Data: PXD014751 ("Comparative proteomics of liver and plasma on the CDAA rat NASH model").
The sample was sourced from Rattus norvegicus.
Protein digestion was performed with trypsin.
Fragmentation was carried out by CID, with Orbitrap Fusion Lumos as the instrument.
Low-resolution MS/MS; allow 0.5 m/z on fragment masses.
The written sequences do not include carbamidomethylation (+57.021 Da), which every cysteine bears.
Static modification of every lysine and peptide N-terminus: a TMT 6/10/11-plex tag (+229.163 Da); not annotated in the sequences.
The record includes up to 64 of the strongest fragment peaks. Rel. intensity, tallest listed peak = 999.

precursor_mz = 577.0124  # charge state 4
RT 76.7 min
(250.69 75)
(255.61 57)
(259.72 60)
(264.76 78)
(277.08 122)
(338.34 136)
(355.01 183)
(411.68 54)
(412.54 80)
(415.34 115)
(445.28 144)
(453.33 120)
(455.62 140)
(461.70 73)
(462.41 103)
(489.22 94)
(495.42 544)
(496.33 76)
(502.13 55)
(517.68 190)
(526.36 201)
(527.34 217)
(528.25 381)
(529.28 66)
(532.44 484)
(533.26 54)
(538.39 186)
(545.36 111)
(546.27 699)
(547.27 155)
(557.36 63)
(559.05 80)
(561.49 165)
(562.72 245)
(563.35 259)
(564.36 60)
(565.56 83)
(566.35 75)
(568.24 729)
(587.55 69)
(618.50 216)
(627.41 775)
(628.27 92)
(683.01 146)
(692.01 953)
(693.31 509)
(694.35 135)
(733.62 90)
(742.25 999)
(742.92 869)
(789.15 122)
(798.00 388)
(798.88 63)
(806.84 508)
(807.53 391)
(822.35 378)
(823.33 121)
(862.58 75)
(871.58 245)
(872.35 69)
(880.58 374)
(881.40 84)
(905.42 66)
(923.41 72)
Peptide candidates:
* NTTFETEEASHHEECVR, probability 99%
Modified residues: only the fixed ones | Explained intensity: 53% | Cleavages seen: 10 of 16 | Cleavage: one end was not made by the enzyme | Stretches of unproven order: N1-T2, S10-H11, E13-R17
Identified fragments:
* 415.34 = y6(2+)
* 445.28 = b2
* 495.42 = y12(3+)
* 527.34 = y8(2+)
* 528.25 = b3-H2O
* 546.27 = b3
* 547.27 = b3+i
* 562.72 = y9(2+)
* 627.41 = y10(2+)
* 692.01 = y11(2+)
* 693.31 = b4
* 694.35 = b4+i
* 742.25 = y12(2+)
* 806.84 = y13(2+)
* 807.53 = b12(2+)
* 822.35 = b5
* 823.33 = b5+i
* 880.58 = y14(2+)
* 905.42 = b6-H2O
* 923.41 = b6